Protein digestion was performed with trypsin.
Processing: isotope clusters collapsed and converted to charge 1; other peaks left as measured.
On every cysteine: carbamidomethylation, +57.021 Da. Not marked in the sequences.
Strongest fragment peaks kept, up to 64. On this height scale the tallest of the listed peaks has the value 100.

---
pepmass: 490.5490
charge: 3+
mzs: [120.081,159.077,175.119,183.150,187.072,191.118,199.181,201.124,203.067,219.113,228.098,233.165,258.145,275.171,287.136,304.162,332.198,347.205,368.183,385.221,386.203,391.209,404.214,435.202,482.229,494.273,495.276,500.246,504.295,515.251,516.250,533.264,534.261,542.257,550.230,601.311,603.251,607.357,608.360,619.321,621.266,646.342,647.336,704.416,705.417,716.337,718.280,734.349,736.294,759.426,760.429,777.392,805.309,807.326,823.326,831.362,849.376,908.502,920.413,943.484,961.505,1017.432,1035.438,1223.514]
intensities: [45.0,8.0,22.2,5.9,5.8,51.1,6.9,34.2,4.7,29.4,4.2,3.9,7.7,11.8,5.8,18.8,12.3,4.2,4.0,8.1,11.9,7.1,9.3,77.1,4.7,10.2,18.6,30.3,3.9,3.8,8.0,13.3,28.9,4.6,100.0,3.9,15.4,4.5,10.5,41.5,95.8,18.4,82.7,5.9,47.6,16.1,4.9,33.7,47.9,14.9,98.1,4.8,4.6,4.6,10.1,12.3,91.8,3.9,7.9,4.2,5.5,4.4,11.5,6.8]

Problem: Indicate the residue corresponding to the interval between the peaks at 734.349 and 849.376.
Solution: Here the gap is 115.027, a match for aspartate (D) with its residue mass of 115.027.

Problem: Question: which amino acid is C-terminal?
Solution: Residue: arginine (R).

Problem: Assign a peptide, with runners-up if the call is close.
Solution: DIRDFSDADMER
How sure: 99%
Alternatives: nothing close

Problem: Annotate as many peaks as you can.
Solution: y1 175.119; y2 304.162; y3 435.202; y4 550.230; y5 621.266; y6 736.294; y7 823.326; b3 385.221; b4 500.246; b6 734.349; b7 849.376; b8 920.413; b9 1035.438; y2-NH3 287.136; y5-H2O 603.251; y6-H2O 718.280; y7-H2O 805.309; y10-H2O 1223.514; b6-H2O 716.337; b7-H2O 831.362; b9-H2O 1017.432; a2 201.124; internal DA-CO 159.077; internal DA 187.072; internal SD 203.067; F immonium 120.081

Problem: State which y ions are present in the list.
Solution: y1, y2, y3, y4, y5, y6 and y7.